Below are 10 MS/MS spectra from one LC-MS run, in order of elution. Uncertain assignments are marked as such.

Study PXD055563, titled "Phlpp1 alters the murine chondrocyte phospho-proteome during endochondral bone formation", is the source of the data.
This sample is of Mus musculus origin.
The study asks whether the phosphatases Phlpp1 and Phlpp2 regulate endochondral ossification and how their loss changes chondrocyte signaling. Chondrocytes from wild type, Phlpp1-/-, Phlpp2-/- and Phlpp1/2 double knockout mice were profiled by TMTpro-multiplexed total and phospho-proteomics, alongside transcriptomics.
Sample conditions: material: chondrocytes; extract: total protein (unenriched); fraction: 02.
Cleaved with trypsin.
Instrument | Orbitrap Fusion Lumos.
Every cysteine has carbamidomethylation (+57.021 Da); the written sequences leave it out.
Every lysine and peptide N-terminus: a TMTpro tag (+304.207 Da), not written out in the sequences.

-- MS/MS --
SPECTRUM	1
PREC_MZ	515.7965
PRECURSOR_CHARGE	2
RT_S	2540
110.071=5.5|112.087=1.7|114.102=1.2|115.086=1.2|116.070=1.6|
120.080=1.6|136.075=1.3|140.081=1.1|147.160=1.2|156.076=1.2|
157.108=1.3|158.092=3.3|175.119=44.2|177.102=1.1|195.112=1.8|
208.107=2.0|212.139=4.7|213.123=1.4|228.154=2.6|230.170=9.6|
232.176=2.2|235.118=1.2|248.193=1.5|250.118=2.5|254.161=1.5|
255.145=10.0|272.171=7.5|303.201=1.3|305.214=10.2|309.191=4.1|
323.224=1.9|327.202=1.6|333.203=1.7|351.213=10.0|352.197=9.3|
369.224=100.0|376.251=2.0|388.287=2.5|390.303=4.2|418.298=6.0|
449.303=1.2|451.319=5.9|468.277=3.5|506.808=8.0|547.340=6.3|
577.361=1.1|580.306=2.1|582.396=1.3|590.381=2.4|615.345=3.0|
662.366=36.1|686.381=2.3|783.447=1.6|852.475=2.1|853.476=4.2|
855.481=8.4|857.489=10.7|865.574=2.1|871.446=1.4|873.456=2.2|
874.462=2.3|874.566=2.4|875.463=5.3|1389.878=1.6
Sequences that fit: no confident match

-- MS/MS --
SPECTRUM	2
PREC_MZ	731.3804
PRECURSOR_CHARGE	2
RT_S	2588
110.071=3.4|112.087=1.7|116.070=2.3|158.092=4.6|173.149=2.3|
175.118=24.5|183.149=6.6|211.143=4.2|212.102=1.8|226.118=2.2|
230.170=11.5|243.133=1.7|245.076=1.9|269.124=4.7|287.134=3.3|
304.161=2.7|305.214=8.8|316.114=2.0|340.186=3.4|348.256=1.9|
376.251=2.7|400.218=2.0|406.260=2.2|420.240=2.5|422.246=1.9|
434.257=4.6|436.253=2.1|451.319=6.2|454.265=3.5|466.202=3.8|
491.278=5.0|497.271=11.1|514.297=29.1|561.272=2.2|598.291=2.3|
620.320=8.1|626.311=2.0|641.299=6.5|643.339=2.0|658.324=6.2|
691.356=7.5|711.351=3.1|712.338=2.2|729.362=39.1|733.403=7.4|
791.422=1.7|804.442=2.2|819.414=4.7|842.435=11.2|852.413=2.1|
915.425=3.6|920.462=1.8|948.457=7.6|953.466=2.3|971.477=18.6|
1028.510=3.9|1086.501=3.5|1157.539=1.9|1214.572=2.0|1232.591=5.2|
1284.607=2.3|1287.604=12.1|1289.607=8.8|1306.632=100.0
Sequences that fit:
  ADEAQEPLER (0.98)
Order taken from the database: P7-L8
Marked peaks: 112.087: immonium R-17 | 158.092: y1-17 | 175.118: y1 | 287.134: y2-17 | 304.161: y2 | 305.214: cleaved tag | 316.114: int DEA | 340.186: int EPL | 348.256: a1 | 376.251: b1 | 400.218: y3-17 | 491.278: b2 | 497.271: y4-17 | 514.297: y4 | 620.320: b3 | 626.311: y5-17 | 643.339: y5 | 691.356: b4 | 791.422: a5 | 819.414: b5 | 842.435: y7 | 920.462: a6 | 948.457: b6 | 953.466: y8-18 | 971.477: y8 | 1086.501: y9

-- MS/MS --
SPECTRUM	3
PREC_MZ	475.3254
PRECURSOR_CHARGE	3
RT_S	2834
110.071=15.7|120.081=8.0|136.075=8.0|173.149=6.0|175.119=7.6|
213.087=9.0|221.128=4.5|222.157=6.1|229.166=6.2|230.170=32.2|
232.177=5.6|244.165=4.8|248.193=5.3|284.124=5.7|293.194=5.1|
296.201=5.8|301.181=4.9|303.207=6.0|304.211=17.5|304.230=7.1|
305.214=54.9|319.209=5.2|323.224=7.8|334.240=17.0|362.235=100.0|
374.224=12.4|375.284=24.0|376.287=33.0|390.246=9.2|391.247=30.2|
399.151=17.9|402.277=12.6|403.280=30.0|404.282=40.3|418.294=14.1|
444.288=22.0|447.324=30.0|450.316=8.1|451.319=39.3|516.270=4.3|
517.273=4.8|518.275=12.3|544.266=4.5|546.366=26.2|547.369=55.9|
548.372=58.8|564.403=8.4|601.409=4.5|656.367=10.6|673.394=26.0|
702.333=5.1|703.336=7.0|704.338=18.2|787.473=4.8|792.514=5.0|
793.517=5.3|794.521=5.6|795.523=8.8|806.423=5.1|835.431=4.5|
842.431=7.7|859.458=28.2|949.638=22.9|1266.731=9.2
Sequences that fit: unknown

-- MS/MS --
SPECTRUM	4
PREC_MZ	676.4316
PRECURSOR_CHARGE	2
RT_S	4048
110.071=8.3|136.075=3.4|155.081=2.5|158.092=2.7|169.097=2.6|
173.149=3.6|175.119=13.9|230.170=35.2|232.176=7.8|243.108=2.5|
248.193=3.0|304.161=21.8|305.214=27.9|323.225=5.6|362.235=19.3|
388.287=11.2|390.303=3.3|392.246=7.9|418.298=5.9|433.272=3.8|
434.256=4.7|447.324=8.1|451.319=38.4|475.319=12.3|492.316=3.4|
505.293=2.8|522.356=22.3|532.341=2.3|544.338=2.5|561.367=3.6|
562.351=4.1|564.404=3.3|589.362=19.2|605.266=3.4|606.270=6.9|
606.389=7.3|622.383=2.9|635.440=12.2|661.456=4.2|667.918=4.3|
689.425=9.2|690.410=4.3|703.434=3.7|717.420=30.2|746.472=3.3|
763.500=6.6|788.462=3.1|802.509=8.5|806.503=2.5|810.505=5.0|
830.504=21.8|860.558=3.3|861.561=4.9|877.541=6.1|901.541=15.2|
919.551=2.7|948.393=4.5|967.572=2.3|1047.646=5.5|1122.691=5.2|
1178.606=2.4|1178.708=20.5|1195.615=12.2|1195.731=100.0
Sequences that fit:
  GLNQLAK (0.90)
Order taken from the database: none
Marked peaks: 305.214: cleaved tag | 362.235: b1 | 447.324: a2 | 451.319: y1 | 475.319: b2 | 522.356: y2 | 561.367: a3 | 589.362: b3 | 635.440: y3 | 667.918: precursor-17^2+ | 689.425: a4 | 717.420: b4 | 746.472: y4-17 | 763.500: y4 | 802.509: a5 | 830.504: b5 | 877.541: y5 | 901.541: b6

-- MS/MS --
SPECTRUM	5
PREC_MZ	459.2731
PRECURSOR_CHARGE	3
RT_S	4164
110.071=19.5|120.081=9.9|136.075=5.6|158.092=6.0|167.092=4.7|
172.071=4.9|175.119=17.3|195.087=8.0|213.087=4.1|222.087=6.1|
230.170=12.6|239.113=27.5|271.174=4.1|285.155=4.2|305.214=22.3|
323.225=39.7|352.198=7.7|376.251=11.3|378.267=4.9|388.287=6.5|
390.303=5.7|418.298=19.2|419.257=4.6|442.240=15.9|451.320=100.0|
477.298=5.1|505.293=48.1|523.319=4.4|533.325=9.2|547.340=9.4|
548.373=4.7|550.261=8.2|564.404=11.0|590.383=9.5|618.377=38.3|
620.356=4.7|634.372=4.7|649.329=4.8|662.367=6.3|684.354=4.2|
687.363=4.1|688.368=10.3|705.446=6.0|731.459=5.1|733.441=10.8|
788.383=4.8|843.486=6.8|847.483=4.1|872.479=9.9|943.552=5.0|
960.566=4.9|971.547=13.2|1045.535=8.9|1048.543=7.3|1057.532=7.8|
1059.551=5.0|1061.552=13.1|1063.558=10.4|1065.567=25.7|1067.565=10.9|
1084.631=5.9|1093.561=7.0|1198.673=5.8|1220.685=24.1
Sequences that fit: no confident match

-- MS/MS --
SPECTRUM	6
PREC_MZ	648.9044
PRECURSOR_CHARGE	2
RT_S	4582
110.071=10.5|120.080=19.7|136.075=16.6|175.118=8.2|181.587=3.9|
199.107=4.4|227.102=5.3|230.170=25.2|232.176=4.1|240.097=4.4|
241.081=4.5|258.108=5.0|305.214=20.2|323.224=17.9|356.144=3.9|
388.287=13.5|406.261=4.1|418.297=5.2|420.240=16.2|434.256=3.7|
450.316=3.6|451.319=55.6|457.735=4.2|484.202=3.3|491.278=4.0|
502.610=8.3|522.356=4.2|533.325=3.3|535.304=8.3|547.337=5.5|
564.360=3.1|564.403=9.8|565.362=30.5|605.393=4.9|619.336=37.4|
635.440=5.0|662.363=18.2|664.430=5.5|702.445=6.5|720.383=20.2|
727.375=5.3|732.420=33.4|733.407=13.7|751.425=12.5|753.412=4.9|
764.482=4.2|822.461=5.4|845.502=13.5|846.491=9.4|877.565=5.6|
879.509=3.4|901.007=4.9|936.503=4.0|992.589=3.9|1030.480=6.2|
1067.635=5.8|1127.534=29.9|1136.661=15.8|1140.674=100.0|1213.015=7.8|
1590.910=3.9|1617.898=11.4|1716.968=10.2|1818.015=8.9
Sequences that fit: no peptide assigned

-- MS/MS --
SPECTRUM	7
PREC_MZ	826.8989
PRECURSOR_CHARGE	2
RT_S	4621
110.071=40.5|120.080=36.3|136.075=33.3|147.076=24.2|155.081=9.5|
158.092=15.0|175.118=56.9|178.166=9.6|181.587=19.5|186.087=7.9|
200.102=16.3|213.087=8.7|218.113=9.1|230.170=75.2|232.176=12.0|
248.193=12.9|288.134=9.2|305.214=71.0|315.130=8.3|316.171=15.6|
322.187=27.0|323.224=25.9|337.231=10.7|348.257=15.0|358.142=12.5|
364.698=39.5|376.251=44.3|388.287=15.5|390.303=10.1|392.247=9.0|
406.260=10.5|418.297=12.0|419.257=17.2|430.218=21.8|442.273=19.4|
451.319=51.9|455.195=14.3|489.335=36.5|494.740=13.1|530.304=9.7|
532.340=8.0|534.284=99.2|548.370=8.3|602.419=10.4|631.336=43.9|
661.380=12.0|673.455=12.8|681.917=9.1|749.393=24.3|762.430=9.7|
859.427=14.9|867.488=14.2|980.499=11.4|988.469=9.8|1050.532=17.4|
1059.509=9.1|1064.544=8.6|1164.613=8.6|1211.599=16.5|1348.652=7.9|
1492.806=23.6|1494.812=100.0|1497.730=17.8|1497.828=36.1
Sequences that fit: not identified

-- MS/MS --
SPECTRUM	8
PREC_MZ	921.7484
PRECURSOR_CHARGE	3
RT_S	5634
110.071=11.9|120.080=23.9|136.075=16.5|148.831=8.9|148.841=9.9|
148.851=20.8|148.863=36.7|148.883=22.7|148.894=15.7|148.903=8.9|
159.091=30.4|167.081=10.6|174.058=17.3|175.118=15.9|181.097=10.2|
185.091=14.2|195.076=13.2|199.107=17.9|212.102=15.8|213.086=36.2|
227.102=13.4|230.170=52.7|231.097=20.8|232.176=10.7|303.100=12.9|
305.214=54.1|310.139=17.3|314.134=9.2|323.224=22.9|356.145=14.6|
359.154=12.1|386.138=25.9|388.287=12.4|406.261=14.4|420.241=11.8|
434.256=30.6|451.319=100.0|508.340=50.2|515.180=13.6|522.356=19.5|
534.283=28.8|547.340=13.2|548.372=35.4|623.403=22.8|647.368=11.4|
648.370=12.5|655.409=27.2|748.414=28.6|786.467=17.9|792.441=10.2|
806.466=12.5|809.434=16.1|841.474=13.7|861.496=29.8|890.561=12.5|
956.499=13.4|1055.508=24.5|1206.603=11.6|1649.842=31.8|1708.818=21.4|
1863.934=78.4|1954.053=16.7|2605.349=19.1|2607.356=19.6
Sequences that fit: not identified

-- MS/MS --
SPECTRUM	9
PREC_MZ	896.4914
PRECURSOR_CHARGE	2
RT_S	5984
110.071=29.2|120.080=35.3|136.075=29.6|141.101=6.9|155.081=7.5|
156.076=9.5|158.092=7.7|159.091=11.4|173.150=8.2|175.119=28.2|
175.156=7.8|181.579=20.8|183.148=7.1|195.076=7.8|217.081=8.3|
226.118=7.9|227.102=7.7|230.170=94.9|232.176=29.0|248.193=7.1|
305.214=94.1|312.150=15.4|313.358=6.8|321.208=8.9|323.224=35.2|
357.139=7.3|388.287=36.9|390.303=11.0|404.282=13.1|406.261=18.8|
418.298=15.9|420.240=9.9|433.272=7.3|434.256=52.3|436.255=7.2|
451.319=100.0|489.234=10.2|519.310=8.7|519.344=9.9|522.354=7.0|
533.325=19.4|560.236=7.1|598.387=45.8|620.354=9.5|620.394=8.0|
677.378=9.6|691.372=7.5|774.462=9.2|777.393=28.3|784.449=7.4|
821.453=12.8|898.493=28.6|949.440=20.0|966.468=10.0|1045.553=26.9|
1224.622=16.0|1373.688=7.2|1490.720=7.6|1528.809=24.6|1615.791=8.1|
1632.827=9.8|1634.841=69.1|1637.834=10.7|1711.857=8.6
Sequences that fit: unknown

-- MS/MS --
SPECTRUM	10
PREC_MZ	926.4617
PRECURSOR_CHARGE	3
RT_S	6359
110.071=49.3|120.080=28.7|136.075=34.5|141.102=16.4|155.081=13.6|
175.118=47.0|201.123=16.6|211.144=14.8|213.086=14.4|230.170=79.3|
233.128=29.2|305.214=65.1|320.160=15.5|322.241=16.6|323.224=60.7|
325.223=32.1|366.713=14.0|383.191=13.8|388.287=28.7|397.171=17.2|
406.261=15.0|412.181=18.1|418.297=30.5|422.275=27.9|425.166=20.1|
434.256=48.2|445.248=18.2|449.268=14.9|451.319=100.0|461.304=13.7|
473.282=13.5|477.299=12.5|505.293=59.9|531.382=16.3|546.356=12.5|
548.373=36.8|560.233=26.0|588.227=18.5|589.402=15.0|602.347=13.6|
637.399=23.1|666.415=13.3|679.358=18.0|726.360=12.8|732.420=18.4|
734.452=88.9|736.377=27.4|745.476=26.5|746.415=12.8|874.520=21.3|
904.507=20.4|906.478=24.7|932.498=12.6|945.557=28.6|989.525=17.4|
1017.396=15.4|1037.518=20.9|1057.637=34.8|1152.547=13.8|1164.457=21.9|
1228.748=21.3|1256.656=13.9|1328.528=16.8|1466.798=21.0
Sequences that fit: unknown